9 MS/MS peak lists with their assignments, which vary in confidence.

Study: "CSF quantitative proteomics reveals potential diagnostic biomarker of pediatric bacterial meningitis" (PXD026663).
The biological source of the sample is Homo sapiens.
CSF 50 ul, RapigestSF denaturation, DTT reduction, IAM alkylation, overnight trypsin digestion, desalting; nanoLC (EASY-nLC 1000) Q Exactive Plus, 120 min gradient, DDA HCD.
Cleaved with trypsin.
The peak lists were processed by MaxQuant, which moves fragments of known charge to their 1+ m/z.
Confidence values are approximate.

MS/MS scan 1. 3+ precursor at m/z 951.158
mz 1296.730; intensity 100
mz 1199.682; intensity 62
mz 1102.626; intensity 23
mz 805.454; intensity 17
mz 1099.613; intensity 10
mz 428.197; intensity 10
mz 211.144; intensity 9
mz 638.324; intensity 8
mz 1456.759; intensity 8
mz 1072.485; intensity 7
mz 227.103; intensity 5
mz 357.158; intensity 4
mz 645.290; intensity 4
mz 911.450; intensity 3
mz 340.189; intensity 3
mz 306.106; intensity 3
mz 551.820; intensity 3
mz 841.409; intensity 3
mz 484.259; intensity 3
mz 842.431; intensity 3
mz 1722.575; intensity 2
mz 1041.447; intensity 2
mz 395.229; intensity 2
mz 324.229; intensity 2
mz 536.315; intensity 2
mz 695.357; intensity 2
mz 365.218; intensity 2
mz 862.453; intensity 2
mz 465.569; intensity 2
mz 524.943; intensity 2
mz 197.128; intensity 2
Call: W(diox)SPELPVC(cam)APIIC(cam)PPPSIPTFATLR
P(correct): 40%
Not ruled out: nothing close
Peak labels: y7 = 805.454; y10 = 1102.626; y10++ = 551.820; y11 = 1199.682; y12 = 1296.730; y13 = 1456.759; b2 = 306.106; b5 = 645.290; b7 = 841.409; b9 = 1072.485; internal PV = 197.128; internal LP = 211.144; internal PE = 227.103; internal PII = 324.229; internal PEL = 340.189; internal PVC(cam) = 357.158; internal PPSI = 395.229; internal PVC(cam)A = 428.197; internal PIIC(cam) = 484.259

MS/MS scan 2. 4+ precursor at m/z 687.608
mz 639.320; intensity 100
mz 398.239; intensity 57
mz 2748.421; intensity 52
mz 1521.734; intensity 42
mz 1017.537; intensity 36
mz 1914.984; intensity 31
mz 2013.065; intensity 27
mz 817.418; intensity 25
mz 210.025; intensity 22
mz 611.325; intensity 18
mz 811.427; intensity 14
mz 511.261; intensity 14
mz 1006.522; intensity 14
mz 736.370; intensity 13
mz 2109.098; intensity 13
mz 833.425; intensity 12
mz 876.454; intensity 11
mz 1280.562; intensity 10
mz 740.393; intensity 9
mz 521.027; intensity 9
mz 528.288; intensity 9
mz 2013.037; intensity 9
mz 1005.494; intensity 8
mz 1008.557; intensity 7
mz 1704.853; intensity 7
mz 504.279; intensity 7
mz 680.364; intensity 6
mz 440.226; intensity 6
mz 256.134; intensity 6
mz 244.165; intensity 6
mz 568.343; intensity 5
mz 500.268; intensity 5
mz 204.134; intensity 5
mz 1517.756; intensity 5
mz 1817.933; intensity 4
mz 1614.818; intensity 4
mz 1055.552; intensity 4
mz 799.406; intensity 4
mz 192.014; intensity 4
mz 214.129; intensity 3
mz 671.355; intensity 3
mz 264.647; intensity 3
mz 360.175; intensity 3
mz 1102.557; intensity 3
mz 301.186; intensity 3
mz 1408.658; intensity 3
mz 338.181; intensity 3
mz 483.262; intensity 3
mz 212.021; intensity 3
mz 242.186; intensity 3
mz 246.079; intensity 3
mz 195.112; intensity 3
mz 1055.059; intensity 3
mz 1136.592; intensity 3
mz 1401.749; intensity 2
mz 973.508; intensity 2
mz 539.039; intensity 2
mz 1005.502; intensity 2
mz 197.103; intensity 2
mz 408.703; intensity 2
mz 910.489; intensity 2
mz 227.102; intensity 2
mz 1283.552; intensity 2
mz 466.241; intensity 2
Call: not identified

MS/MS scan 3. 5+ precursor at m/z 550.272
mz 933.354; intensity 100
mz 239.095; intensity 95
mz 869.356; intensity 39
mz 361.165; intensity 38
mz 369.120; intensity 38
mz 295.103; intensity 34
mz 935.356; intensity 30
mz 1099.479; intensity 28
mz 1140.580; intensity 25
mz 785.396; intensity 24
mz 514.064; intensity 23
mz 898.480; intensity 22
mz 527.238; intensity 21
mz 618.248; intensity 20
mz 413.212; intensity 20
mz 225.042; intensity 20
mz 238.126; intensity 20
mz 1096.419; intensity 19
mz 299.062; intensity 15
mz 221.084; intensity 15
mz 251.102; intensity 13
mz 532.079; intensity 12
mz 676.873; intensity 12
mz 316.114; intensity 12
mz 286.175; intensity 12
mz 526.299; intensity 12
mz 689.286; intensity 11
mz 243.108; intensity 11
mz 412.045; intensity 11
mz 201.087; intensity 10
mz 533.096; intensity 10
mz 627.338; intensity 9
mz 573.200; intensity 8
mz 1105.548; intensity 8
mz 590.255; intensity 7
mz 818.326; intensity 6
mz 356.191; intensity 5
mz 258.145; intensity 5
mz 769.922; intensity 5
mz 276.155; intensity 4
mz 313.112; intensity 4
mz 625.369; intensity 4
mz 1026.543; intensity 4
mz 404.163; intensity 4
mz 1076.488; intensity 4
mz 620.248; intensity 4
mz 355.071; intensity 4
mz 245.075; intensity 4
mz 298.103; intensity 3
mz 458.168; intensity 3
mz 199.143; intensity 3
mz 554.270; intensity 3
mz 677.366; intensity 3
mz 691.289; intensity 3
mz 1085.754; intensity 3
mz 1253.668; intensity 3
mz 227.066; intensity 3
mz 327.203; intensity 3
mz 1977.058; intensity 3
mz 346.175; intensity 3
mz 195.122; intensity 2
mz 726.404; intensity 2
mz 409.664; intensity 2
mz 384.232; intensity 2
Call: (cam)-RM(ox)PC(cam)AEDYLSVVLNQLC(cam)VLHEK
P(correct): 85%
Not ruled out: nothing close
Peak labels: y2 = 276.155; y3 = 413.212; y4 = 526.299; y5 = 625.369; y6 = 785.396; y7 = 898.480; y8 = 1026.543; y9 = 1140.580; y10 = 1253.668; y10++ = 627.338; y11++ = 676.873; y12++ = 726.404; y13++ = 769.922; b2 = 361.165; b4 = 618.248; b5 = 689.286; b6 = 818.326; b6++ = 409.664; b7 = 933.354; b8 = 1096.419; y2-H2O = 258.145; b7-CH4SO = 869.356; a4 = 590.255; internal SVV = 286.175; internal AED-H2O = 298.103; internal AED = 316.114; internal VLN = 327.203; internal LNQ = 356.191; internal PC(cam)AE = 458.168; internal PC(cam)AED = 573.200

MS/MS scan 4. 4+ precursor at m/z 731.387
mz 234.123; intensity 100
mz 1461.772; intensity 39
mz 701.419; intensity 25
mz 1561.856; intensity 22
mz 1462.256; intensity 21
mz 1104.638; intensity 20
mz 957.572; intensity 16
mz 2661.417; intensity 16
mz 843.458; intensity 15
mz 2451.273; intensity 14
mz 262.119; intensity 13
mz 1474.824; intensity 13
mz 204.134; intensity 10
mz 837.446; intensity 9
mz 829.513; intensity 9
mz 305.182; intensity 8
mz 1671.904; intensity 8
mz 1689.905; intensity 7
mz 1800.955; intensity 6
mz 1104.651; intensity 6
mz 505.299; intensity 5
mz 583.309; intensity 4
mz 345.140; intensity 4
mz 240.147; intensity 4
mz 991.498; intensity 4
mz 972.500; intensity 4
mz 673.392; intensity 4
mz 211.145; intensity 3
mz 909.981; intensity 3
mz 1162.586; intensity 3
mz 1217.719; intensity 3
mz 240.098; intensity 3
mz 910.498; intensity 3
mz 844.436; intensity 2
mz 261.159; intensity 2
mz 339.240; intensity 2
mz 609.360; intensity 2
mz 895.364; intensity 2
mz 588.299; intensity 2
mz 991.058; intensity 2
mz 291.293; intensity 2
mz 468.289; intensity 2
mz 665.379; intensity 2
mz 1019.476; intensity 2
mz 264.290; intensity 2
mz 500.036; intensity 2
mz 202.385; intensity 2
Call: (cam)-GFPIKEDFLEQSEQLFGAKPVSLTGK
P(correct): 65%
Not ruled out: nothing close
Peak labels: y2 = 204.134; y3 = 305.182; y5 = 505.299; y7 = 701.419; y8 = 829.513; y10 = 957.572; y11 = 1104.638; y12 = 1217.719; y12++ = 609.360; y13++ = 673.392; y14 = 1474.824; y15 = 1561.856; y16 = 1689.905; y17++ = 909.981; y22 = 2451.273; y24 = 2661.417; b2 = 262.119; b8 = 991.498; y16-H2O = 1671.904; y17-H2O = 1800.955; a2 = 234.123; prec++ = 1461.772; internal PI = 211.145; internal FL = 261.159; internal PIK = 339.240; internal EQS = 345.140; internal PIKED = 583.309

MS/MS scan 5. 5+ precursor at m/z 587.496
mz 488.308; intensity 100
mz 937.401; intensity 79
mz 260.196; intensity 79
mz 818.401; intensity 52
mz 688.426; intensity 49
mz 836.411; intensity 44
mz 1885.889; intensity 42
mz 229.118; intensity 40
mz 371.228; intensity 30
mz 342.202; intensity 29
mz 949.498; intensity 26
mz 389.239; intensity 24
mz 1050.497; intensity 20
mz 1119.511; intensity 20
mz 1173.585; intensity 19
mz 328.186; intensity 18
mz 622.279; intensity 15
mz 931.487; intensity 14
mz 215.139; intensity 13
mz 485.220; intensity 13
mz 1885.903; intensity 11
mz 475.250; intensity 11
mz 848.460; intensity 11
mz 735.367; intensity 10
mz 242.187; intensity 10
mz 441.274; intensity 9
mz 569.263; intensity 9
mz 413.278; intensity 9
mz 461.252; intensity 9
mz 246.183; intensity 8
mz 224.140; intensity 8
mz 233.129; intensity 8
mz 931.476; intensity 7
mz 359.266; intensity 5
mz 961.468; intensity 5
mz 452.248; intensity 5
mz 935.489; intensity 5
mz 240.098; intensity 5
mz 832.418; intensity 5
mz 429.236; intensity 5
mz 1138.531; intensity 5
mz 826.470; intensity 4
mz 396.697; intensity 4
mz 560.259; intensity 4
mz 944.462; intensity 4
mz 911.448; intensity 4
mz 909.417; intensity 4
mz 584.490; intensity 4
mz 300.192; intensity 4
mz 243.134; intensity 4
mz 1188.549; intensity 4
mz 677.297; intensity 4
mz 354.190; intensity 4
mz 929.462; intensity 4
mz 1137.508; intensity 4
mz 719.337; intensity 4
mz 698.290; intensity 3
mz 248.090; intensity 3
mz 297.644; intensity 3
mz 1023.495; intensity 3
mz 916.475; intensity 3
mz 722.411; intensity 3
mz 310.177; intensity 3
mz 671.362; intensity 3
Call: M(ox)SLHHLTIPYFRDEELSC(cam)TVVELK
P(correct): 95%
Not ruled out: nothing close
Peak labels: y2 = 260.196; y3 = 389.239; y4 = 488.308; y6 = 688.426; y7 = 848.460; y8 = 935.489; y15++ = 944.462; b4 = 485.220; b5 = 622.279; b6 = 735.367; b7 = 836.411; b8 = 949.498; b8++ = 475.250; b15 = 1885.889; y2-H2O = 242.187; y3-H2O = 371.228; b6-CH4SO = 671.362; b7-H2O = 818.401; b8-H2O = 931.487; internal LT = 215.139; internal VE = 229.118; internal EL = 243.134; internal TVV = 300.192; internal VVE-H2O = 310.177; internal VVE = 328.186; internal VEL = 342.202; internal TVVE = 429.236; internal VVEL = 441.274

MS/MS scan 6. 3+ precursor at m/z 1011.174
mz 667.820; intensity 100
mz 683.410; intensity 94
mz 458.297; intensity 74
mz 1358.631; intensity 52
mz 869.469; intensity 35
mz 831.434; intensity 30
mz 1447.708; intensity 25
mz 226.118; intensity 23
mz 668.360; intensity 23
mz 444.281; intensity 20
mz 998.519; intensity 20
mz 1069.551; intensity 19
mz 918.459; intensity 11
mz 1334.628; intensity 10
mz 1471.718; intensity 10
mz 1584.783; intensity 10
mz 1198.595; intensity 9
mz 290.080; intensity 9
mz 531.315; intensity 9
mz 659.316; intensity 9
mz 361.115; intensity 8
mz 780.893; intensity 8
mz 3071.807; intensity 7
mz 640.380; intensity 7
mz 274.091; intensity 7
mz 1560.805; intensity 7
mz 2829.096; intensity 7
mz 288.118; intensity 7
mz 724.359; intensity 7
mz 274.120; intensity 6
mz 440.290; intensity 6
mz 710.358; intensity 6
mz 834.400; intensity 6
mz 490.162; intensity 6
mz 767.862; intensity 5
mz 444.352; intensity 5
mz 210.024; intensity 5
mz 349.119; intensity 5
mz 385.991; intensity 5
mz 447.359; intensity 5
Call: (cam)-KPQSAVYSTGSNGILLC(cam)EAEGEPQPTIK
P(correct): 20%
Not ruled out: K(cam)PQSAVYSTGSNGILLC(cam)EAEGEPQPTIK, 15%
Peak labels for the leading candidate: y4 = 458.297; y6 = 683.410; y8 = 869.469; y9 = 998.519; y10 = 1069.551; y11 = 1198.595; y12 = 1358.631; y13 = 1471.718; y14 = 1584.783; b6 = 668.360; b7 = 831.434; b8 = 918.459; b13 = 1334.628; b13++ = 667.820; b14 = 1447.708; b14++ = 724.359; b15 = 1560.805; b15++ = 780.893; y4-H2O = 440.290; b13-NH3++ = 659.316; a6 = 640.380; internal PQ = 226.118; internal LC(cam) = 274.120; internal C(cam)E = 290.080; internal C(cam)EA = 361.115; internal C(cam)EAE = 490.162

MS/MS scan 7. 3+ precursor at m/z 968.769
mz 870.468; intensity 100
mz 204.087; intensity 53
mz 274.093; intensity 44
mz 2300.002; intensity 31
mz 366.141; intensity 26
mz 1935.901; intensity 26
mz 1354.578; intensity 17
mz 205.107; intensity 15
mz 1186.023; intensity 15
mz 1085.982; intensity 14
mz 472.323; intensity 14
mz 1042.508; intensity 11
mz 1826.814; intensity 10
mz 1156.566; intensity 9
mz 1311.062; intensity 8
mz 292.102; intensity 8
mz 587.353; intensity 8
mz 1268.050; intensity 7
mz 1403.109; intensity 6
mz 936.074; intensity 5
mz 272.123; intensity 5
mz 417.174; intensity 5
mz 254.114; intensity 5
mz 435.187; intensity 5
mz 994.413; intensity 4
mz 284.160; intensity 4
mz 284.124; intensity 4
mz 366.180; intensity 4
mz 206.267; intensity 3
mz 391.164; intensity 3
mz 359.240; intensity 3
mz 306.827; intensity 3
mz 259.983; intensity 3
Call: not identified

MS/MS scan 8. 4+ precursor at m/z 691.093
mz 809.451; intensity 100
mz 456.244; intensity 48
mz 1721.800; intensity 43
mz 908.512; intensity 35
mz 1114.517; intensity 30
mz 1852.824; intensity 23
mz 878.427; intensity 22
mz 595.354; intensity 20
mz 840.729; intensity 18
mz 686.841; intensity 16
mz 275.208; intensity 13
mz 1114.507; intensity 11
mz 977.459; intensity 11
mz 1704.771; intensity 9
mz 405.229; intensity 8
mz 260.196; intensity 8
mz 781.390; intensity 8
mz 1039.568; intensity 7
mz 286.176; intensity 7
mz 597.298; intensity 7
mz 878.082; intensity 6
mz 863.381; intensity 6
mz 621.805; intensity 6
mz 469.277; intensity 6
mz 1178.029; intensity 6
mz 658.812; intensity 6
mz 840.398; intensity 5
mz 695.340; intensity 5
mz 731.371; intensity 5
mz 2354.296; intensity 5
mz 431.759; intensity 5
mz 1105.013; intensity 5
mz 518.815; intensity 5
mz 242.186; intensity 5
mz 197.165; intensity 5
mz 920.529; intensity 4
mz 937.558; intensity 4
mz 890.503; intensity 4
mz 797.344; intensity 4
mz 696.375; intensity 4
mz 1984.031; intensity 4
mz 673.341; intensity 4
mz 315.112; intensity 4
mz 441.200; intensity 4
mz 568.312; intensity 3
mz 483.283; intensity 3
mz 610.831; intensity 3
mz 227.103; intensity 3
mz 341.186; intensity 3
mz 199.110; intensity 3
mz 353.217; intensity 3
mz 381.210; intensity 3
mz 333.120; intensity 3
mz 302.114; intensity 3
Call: unknown

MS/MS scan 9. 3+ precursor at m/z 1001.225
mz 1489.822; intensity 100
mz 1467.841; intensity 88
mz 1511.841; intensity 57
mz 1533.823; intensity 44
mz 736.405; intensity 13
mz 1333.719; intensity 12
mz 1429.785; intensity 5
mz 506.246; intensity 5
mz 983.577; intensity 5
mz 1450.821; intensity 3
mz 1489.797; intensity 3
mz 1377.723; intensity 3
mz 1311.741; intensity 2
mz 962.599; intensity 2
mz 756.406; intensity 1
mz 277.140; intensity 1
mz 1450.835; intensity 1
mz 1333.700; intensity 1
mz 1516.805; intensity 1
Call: no confident match